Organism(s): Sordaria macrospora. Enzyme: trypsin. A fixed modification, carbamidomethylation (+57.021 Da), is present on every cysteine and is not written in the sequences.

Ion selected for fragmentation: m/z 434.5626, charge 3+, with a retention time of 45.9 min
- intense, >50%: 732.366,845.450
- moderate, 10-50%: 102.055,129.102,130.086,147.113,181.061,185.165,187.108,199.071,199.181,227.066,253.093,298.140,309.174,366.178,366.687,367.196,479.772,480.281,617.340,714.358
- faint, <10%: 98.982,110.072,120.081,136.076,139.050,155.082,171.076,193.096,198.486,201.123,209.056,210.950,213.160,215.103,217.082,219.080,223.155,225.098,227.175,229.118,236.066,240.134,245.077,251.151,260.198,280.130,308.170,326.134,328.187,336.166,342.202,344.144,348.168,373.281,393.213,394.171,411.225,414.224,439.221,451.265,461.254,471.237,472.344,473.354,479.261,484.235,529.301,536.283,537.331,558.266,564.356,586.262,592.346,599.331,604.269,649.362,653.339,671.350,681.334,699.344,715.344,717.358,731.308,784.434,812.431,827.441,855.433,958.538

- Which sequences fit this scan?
  * EDVLIN(deam)HLGYK: 99%

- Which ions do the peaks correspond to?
  147.113 is y1, 367.196 is y3, 480.281 is y4, 617.340 is y5, 309.174 is y5++, 732.366 is y6, 366.687 is y6++, 845.450 is y7, 958.538 is y8, 479.772 is y8++, 529.301 is y9++, 245.077 is b2, 344.144 is b3, 129.102 is y1-H2O, 130.086 is y1-NH3, 715.344 is y6-NH3, 227.066 is b2-H2O, 326.134 is b3-H2O, 439.221 is b4-H2O, 102.055 is a1, 217.082 is a2, 185.165 is internal VL-CO, 187.108 is internal DV-CO, 199.181 is internal LI-CO, 201.123 is internal IN(deam)-CO, 213.160 is internal VL, 215.103 is internal DV, 223.155 is internal HL-CO, 225.098 is internal N(deam)H-CO, 227.175 is internal LI, 229.118 is internal IN(deam), 251.151 is internal HL, 253.093 is internal N(deam)H, 308.170 is internal HLG, 328.187 is internal DVL, 342.202 is internal LIN(deam), 366.178 is internal IN(deam)H, 471.237 is internal HLGY, 479.261 is internal LIN(deam)H, 110.072 is Imm-H, 136.076 is Imm-Y

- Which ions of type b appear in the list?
  b2 and b3.